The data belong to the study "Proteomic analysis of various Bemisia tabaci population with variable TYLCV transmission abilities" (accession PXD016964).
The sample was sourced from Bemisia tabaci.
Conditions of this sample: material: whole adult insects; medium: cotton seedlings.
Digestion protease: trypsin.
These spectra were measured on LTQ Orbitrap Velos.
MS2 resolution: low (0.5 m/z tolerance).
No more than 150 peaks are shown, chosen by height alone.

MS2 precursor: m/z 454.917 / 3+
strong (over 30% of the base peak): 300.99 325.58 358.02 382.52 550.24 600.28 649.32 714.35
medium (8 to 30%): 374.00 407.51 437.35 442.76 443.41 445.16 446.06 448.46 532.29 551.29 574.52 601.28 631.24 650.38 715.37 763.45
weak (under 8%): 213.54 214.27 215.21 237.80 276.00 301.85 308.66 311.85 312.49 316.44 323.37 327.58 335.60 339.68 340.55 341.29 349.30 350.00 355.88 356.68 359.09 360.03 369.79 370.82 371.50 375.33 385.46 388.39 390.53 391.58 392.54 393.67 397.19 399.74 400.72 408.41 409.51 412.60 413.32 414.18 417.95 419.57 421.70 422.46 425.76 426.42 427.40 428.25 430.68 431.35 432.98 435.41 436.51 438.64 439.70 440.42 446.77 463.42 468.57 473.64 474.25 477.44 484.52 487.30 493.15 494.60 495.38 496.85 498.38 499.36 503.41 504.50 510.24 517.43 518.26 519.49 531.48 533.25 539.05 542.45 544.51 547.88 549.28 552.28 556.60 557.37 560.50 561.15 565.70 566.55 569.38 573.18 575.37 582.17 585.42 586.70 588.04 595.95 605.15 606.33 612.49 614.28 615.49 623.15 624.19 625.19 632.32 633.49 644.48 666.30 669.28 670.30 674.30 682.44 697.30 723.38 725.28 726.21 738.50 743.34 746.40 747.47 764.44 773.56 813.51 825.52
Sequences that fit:
1. HGLELVNPINEK | very strong, 99%
Chemical formula: C60H99N17O19; Theoretical neutral mass: 1361.7303 Da; Organism: Bemisia tabaci
Fragment assignments:
mz,ion
325.58,b6^2
358.02,y6^2
382.52,b7^2
407.51,y7^2
532.29,b5-H2O
533.25,b5-H2O M+1
550.24,b5
551.29,b5 M+1
600.28,y5
601.28,y5 M+1
649.32,b6
650.38,b6 M+1
714.35,y6
715.37,y6 M+1
763.45,b7
764.44,b7 M+1